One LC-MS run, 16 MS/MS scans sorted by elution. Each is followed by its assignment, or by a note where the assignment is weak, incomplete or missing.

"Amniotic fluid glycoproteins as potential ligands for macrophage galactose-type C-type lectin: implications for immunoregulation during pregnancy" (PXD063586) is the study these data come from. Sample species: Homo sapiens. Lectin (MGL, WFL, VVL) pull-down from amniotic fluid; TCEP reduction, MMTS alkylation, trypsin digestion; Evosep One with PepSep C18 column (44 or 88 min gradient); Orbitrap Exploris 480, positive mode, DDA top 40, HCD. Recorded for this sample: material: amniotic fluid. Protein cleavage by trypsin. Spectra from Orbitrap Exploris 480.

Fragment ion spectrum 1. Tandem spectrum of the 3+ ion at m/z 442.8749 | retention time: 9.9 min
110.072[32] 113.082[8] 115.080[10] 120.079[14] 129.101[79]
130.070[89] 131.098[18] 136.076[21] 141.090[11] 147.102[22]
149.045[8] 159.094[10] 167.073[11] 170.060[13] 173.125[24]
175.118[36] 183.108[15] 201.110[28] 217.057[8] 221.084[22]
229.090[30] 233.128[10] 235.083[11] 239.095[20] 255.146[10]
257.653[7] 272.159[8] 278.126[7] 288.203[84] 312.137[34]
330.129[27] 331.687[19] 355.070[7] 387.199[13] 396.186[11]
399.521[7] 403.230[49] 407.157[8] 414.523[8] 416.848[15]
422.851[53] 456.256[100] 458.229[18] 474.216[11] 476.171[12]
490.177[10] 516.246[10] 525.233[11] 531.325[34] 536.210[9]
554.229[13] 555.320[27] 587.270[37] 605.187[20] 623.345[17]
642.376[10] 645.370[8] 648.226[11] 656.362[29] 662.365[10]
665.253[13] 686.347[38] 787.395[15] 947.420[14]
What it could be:
1) [Delta:H(2)C(2)]-NHEEEMKDLR 0.80
2) none of these 0.20
Measured neutral mass: 1325.603 Da
Explained peaks:
Imm-H 110.07
y1 175.12
y4-NH3++ 257.65
b2 278.13
y2 288.20
y5++ 331.69
y6-H2O++ 387.20
y9+++ 396.19
y3 403.23
y8-H2O++ 516.25
y4 531.33
b4 536.21
b5-NH3 648.23
y5 662.37
b5 665.25

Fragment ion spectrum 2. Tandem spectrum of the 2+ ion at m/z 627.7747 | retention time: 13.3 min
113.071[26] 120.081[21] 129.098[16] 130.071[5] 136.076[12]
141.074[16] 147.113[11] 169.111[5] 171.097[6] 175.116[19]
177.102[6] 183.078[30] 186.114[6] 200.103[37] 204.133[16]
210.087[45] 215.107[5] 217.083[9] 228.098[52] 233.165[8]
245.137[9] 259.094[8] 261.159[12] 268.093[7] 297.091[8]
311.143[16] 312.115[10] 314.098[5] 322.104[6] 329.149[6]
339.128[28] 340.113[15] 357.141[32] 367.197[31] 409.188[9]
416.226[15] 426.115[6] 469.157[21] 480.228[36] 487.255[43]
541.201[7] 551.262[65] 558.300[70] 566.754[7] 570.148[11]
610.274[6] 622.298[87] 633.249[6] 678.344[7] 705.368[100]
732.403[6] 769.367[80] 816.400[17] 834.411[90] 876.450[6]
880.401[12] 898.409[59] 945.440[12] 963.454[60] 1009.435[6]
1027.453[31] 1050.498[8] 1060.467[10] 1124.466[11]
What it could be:
1) [Delta:H(2)C(2)]-NSEEFAAAM[Oxidation]SR 0.80
2) none of these 0.20
Measured neutral mass: 1253.535 Da
Explained peaks:
a1 113.07
Imm-F 120.08
a2 200.10
b2-H2O 210.09
int(SE) 217.08
b2 228.10
int(EE) 259.09
a3 329.15
b3-H2O 339.13
b3-NH3 340.11
b3 357.14
y3 409.19
y4-CH4SO 416.23
b4-NH3 469.16
y4 480.23
y5 551.26
y6-CH4SO 558.30
y6 622.30
b5 633.25
y7-CH4SO 705.37
y7 769.37
y8-CH4SO 834.41
y8-H2O 880.40
y8 898.41
y9-CH4SO 963.45
y9-H2O 1009.44
y9 1027.45

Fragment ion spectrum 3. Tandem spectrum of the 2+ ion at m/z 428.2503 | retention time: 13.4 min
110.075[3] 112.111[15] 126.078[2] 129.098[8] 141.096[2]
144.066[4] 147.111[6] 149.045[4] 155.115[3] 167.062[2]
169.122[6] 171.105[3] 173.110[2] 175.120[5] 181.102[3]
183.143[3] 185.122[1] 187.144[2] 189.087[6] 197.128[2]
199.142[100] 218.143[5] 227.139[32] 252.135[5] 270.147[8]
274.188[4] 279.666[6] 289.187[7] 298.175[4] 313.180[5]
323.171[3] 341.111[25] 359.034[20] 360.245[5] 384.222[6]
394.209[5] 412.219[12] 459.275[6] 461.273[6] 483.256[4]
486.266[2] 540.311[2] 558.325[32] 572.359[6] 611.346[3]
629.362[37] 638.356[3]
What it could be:
1) [Delta:H(2)C(2)]-SLAPTAAAK 0.70
2) none of these 0.30
Measured neutral mass: 854.486 Da
Explained peaks:
y1 147.11
a2 199.14
b2 227.14
int(APT-H2O) 252.14
int(APT) 270.15
y6++ 279.67
y3 289.19
b3 298.18
int(PTAAA) 412.22
y5 461.27
y6-H2O 540.31
y6 558.33
y7-H2O 611.35
y7 629.36
b7 638.36

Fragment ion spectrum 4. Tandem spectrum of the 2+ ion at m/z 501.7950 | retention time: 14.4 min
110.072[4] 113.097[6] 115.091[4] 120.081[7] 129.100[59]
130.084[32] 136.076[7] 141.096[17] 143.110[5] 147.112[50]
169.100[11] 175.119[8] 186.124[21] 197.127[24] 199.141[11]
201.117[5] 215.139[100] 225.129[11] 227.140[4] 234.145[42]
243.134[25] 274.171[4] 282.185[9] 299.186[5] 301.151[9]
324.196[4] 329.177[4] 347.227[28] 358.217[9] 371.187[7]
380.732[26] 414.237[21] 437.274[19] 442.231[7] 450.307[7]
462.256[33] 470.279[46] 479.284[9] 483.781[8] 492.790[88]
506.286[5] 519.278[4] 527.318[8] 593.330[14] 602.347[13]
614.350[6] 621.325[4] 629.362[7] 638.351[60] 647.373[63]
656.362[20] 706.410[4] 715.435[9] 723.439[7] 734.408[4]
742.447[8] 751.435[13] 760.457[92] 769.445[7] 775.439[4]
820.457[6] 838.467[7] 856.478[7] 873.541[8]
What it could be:
1) ELLK[Carbamidomethyl]DLSK 0.70
2) none of these 0.30
Measured neutral mass: 1001.575 Da
Explained peaks:
y1-NH3 130.08
y1 147.11
a2 215.14
y2 234.15
b2 243.13
int(K[Carbamidomethyl]D) 301.15
y3 347.23
y6++ 380.73
int(LK[Carbamidomethyl]D) 414.24
y7++ 437.27
y4 462.26
precursor-H2O++ 492.79
int(LLK[Carbamidomethyl]D) 527.32
y5-H2O 629.36
b5-H2O 638.35
y5 647.37
b5 656.36
y6-H2O 742.45
b6-H2O 751.44
y6 760.46
b6 769.45
b7-H2O 838.47
b7 856.48
y7 873.54

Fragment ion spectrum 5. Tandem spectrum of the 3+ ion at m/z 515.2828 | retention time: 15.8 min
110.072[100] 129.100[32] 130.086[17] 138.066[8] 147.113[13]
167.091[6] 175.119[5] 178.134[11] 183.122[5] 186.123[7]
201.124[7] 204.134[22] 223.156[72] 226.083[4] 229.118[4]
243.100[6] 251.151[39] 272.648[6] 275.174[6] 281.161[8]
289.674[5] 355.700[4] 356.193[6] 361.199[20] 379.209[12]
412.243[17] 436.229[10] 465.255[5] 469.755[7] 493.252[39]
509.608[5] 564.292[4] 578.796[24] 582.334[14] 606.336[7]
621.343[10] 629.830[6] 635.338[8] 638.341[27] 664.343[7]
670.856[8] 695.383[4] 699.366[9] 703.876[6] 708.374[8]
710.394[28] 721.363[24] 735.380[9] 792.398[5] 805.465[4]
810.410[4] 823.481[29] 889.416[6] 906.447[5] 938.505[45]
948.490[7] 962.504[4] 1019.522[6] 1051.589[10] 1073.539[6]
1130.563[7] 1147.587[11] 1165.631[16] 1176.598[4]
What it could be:
1) HIQNIDIQH[Carbamidomethyl]LAGK 0.90
Monoisotopic mass: 1542.8267 Da; Mass error: -0.1 ppm; Intensity explained: 76%; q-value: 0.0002; Protein: Apolipoprotein B-100 (APOB, P04114); Protein positions: 2272-2284; Measured neutral mass: 1542.827 Da
Explained peaks:
Imm-H 110.07
y1-NH3 130.09
y1 147.11
y2-H2O 186.12
int(ID-CO) 201.12
y2 204.13
a2 223.16
int(ID) 229.12
b2 251.15
y3 275.17
y6++ 355.70
int(IQN) 356.19
b3-H2O 361.20
b3 379.21
y7++ 412.24
int(IQH[Carbamidomethyl]) 436.23
a4 465.26
y8++ 469.76
b4 493.25
precursor-NH3+++ 509.61
b9++ 578.80
y5 582.33
b5 606.34
b10++ 635.34
y11-H2O++ 638.34
b11++ 670.86
y12-NH3++ 695.38
b12++ 699.37
y6 710.39
b6 721.36
y7 823.48
y8 938.51
b8 962.50
y9 1051.59
y10 1165.63

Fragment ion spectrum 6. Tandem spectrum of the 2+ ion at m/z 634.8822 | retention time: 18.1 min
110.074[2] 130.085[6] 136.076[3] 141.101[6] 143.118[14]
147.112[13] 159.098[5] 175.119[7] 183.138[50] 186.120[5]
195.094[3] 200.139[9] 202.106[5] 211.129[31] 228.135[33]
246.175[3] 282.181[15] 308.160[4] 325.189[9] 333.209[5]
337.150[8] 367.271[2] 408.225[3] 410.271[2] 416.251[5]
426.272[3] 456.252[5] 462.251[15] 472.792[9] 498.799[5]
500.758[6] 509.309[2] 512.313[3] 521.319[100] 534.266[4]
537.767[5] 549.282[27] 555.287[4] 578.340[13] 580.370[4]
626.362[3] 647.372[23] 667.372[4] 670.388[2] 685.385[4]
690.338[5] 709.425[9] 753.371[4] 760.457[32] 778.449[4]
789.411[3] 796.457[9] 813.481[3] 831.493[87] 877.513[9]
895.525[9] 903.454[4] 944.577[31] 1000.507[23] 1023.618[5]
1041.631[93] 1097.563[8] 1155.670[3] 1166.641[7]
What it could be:
1) INPLALK[Carbamidomethyl]ESVK 0.75
2) none of these 0.25
Measured neutral mass: 1267.750 Da
Explained peaks:
y1-NH3 130.09
y1 147.11
a2 200.14
b2 228.14
int(PLA) 282.18
b3-NH3 308.16
b3 325.19
y3 333.21
y7++ 416.25
y8++ 472.79
b5 509.31
y9-H2O++ 512.31
y9++ 521.32
y10++ 578.34
y5 647.37
int(PLALK[Carbamidomethyl]E) 709.43
y6 760.46
y7-H2O 813.48
y7 831.49
y8 944.58
y9-H2O 1023.62
y9 1041.63
y10 1155.67

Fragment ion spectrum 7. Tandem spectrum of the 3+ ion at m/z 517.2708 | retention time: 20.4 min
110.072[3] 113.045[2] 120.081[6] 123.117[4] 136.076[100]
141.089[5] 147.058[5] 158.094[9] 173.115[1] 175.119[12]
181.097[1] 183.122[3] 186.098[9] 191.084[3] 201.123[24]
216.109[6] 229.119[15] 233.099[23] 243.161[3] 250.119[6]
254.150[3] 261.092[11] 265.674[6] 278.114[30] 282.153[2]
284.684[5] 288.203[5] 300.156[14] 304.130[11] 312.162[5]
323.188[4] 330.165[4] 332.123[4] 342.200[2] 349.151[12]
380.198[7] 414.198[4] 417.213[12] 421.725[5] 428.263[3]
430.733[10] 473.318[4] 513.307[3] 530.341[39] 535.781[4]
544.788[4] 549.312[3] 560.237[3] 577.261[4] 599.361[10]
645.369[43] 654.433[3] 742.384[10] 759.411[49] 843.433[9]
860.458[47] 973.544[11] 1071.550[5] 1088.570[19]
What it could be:
1) YNALDLTNNGK[Carboxymethyl]LR 0.60
2) none of these 0.40
Measured neutral mass: 1548.791 Da
Explained peaks:
Imm-Y 136.08
y1-NH3 158.09
y1 175.12
int(LD-CO) 201.12
int(LD) 229.12
a2 250.12
b2 278.11
y2 288.20
int(ALD) 300.16
y5++ 323.19
int(DLT) 330.17
b3-NH3 332.12
int(LDL) 342.20
b3 349.15
int(NALD) 414.20
y7-H2O++ 421.73
y7++ 430.73
y9-H2O++ 535.78
y9++ 544.79
b5-NH3 560.24
b5 577.26
y5 645.37
y6-NH3 742.38
y6 759.41
y7-NH3 843.43
y7 860.46
y8 973.54
y9-NH3 1071.55
y9 1088.57

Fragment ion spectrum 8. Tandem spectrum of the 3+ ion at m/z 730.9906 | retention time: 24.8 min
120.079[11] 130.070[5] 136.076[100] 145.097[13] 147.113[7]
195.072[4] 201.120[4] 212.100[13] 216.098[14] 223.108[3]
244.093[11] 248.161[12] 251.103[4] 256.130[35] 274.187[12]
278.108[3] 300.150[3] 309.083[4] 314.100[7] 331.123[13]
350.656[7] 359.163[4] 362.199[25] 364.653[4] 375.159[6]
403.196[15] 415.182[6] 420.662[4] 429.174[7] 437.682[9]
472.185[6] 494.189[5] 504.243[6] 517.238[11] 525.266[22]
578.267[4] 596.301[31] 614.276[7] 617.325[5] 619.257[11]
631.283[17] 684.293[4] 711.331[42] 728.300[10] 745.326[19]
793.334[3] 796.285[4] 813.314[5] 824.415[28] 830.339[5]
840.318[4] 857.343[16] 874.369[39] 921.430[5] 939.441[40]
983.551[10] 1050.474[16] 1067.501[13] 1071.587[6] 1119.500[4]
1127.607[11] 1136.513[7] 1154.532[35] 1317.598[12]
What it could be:
1) [Delta:H(2)C(2)]-TQFNNNEYSQDLDAYNTK 0.85
2) none of these 0.15
Monoisotopic mass: 2189.9502 Da; Mass error: -0.1 ppm; Intensity explained: 72%; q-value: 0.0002; Protein: Apolipoprotein B-100 (APOB, P04114); Protein positions: 1985-2002; Measured neutral mass: 2189.950 Da
Explained peaks:
Imm-F 120.08
Imm-Y 136.08
y1 147.11
int(SQ) 216.10
int(YS-CO) 223.11
int(NE) 244.09
y2 248.16
int(YS) 251.10
b2 256.13
int(SQD) 331.12
b3 403.20
int(DLDA) 415.18
int(NEYS) 494.19
b4 517.24
y4 525.27
y5 596.30
b5 631.28
y6 711.33
b6-NH3 728.30
b6 745.33
y7 824.42
b7-NH3 857.34
b7 874.37
y8-H2O 921.43
y8 939.44
y9-NH3 1050.47
y9 1067.50
y10-H2O 1136.51
y10 1154.53
y11 1317.60

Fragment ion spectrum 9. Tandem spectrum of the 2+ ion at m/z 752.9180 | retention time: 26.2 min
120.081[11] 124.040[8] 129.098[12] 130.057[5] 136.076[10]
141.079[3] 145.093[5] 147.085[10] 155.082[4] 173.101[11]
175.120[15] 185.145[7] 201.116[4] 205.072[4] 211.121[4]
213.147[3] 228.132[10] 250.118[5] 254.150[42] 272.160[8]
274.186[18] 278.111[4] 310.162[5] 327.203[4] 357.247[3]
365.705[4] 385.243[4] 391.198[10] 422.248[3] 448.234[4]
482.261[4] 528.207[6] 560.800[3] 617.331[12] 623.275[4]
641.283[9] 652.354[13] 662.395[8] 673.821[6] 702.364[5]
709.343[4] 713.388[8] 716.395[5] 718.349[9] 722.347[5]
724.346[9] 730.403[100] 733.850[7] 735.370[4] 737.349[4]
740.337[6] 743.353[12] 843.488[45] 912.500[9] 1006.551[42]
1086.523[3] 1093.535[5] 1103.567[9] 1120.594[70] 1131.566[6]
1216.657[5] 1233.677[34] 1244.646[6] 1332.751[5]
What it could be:
1) ATVLNYLPK[Carbamidomethyl]C[Carbamidomethyl]IR 0.75
2) none of these 0.25
Measured neutral mass: 1503.821 Da
Explained peaks:
Imm-Y 136.08
b2-H2O 155.08
y1 175.12
b3-H2O 254.15
b3 272.16
int(VLN) 327.20
a4 357.25
b4 385.24
int(LNY) 391.20
y6++ 422.25
y3 448.23
b5-NH3 482.26
y8++ 560.80
y5 730.40
y6 843.49
y7 1006.55
y8-NH3 1103.57
y8 1120.59
y9-NH3 1216.66
y9 1233.68
y10 1332.75

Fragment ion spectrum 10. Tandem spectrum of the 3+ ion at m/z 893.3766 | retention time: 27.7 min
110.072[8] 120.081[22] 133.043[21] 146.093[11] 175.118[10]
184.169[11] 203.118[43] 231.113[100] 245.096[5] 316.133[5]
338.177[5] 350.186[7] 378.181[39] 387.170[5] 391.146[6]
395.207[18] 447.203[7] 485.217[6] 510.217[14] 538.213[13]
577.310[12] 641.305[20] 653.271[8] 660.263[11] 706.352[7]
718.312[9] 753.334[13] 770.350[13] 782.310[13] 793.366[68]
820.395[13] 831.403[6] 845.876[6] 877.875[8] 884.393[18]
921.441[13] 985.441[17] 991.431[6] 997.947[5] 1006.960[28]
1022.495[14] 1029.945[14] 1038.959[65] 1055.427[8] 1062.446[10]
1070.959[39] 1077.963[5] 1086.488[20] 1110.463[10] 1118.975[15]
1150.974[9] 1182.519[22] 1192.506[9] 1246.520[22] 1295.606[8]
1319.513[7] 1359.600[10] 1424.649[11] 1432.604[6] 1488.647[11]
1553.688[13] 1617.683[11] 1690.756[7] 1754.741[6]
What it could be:
1) [Acetyl]-FGFC[Carbamidomethyl]PMAAHEEIC[Carbamidomethyl]TTNEGVM[Oxidation]YR 0.70
2) none of these 0.30
Measured neutral mass: 2677.108 Da
Explained peaks:
Imm-H 110.07
Imm-F 120.08
Imm-C(cam) 133.04
y1 175.12
y2 338.18
y3 485.22
y5-CH4SO 577.31
y5 641.31
b11++ 660.26
y6-CH4SO 706.35
y6 770.35
y7-CH4SO 820.40
y14-CH4SO++ 845.88
y14++ 877.88
y7 884.39
y8-CH4SO 921.44
y8 985.44
y9-CH4SO 1022.50
y9 1086.49
y10-CH4SO 1182.52
y10 1246.52
y11-CH4SO 1295.61
b11 1319.51
y11 1359.60
y12-CH4SO 1424.65
b12 1432.60
y12 1488.65
y13-CH4SO 1553.69
y13 1617.68
y14-CH4SO 1690.76
y14 1754.74

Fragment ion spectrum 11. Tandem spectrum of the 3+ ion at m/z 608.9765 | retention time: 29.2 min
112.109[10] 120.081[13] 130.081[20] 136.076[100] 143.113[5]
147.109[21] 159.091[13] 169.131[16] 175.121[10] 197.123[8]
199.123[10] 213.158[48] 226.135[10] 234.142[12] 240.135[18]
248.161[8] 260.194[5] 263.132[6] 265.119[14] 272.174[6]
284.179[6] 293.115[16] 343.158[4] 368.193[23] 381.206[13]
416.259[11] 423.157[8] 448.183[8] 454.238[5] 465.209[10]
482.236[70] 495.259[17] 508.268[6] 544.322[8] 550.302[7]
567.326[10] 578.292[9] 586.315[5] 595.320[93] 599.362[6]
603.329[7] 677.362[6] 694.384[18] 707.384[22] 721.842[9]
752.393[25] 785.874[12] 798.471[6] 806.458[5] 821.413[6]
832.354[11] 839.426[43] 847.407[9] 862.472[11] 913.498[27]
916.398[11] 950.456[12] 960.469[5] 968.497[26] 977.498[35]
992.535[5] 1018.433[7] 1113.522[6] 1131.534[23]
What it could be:
1) [Delta:H(2)C(2)]-VNQNLVYESGSLNFSK 0.90
Monoisotopic mass: 1823.9054 Da; Mass error: +1.3 ppm; Intensity explained: 58%; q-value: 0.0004; Protein: Apolipoprotein B-100 (APOB, P04114); Protein positions: 2970-2985; Measured neutral mass: 1823.908 Da
Explained peaks:
Imm-F 120.08
Imm-Y 136.08
int(LV) 213.16
y2 234.14
b2 240.14
int(YE-CO) 265.12
int(YE) 293.12
b3 368.19
a4 454.24
b4-NH3 465.21
b4 482.24
y4 495.26
a5 567.33
b5-NH3 578.29
b5 595.32
b6-NH3 677.36
b6 694.38
y7 752.39
y8-H2O 821.41
y8 839.43
y9-H2O 950.46
b10-NH3 1113.52
y10 1131.53

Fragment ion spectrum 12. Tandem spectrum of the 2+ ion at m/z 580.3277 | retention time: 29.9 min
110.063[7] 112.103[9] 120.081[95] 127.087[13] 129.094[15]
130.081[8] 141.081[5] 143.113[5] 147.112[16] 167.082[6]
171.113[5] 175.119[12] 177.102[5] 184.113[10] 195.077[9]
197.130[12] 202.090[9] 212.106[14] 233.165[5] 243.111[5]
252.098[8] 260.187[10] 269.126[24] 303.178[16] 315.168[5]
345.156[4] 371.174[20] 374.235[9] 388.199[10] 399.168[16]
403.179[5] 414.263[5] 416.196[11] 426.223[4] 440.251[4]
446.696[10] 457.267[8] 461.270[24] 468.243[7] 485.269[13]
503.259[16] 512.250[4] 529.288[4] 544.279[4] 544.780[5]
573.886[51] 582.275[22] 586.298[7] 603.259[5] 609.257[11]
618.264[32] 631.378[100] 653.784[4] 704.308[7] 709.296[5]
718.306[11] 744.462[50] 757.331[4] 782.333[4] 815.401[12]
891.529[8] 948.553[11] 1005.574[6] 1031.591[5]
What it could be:
1) [Delta:H(2)C(2)]-QGGFLGLSNIK 0.80
2) none of these 0.20
Measured neutral mass: 1158.641 Da
Explained peaks:
Imm-F 120.08
a1 127.09
y1 147.11
int(LG) 171.11
b2-NH3 195.08
b2 212.11
b3-NH3 252.10
b3 269.13
int(LSN) 315.17
y3 374.24
a4 388.20
b4-NH3 399.17
b4 416.20
y4 461.27
b5-NH3 512.25
b6 586.30
y6 631.38
y7 744.46
y8 891.53
y9 948.55
y10 1005.57

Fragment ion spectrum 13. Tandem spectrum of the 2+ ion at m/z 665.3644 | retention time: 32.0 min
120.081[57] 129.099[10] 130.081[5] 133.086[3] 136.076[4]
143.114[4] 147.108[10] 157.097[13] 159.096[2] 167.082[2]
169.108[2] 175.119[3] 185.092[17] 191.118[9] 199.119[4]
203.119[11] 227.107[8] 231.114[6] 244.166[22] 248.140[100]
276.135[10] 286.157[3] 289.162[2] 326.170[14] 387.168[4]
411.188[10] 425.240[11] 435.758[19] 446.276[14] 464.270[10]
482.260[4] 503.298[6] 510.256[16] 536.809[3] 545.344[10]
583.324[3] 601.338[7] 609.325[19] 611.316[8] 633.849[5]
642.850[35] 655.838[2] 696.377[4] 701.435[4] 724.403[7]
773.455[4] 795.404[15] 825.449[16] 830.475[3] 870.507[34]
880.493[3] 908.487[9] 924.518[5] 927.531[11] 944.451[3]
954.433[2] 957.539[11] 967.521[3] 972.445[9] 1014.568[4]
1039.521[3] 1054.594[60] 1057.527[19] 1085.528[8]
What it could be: no reliable match
Measured neutral mass: 1328.714 Da

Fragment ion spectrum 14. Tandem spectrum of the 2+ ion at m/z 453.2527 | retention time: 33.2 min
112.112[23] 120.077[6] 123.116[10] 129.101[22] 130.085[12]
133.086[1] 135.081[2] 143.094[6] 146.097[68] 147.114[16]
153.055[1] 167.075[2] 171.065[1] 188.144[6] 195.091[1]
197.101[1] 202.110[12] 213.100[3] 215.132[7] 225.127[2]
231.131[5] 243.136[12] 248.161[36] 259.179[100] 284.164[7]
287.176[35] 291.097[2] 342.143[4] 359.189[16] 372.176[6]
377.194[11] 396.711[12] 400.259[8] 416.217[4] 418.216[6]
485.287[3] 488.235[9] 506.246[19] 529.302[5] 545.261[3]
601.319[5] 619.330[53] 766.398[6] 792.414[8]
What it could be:
1) [Delta:H(2)C(2)]-LFLEETK 0.75
2) none of these 0.25
Measured neutral mass: 904.491 Da
Explained peaks:
a1 112.11
y1-H2O 129.10
y1-NH3 130.09
y1 147.11
y2-NH3 231.13
int(LE) 243.14
y2 248.16
a2 259.18
b2 287.18
y3-H2O 359.19
int(LEE) 372.18
b3 400.26
y4-H2O 488.24
y4 506.25
b4 529.30
y5-H2O 601.32
y5 619.33
y6 766.40

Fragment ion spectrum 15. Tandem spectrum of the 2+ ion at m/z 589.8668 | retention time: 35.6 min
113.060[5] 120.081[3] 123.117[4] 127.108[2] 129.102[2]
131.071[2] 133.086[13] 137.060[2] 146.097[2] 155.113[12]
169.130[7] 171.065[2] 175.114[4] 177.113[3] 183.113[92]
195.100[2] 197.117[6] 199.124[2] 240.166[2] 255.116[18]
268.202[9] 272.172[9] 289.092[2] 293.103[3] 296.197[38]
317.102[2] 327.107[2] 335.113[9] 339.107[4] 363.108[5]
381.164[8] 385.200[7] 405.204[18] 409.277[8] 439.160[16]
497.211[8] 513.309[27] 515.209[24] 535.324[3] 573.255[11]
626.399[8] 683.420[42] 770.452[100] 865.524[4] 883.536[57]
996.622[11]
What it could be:
1) [Delta:H(2)C(2)]-VGILSGLGALPR 0.85
2) none of these 0.15
Monoisotopic mass: 1177.7183 Da; Mass error: +0.6 ppm; Intensity explained: 66%; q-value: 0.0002; Protein: FRAS1-related extracellular matrix protein 2 (FREM2, Q5SZK8); Protein positions: 218-229; Measured neutral mass: 1177.719 Da
Explained peaks:
b2 183.11
a3 268.20
y2 272.17
b3 296.20
b4 409.28
y5 513.31
b6-H2O 535.32
y6 626.40
y7 683.42
y8 770.45
y9-H2O 865.52
y9 883.54
y10 996.62

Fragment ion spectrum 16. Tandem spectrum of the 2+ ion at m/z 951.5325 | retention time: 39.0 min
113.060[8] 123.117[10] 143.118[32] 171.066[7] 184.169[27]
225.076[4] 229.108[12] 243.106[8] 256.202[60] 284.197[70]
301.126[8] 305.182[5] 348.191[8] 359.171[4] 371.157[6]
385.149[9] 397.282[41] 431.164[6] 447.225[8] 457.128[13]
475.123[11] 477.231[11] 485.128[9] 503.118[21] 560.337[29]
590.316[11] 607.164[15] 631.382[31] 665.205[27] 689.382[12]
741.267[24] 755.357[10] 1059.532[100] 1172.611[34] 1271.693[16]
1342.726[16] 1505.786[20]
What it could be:
1) [Carbamidomethyl]-LLIYAVLPTGDVIGDSAK 0.70
2) none of these 0.30
Measured neutral mass: 1901.050 Da
Explained peaks:
a1 143.12
a2 256.20
b2 284.20
y3 305.18
int(IYA) 348.19
int(PTGD) 371.16
b3 397.28
y5 477.23
y6 590.32
b5 631.38
y7 689.38
y11 1059.53
y12 1172.61
y13 1271.69
y14 1342.73
y15 1505.79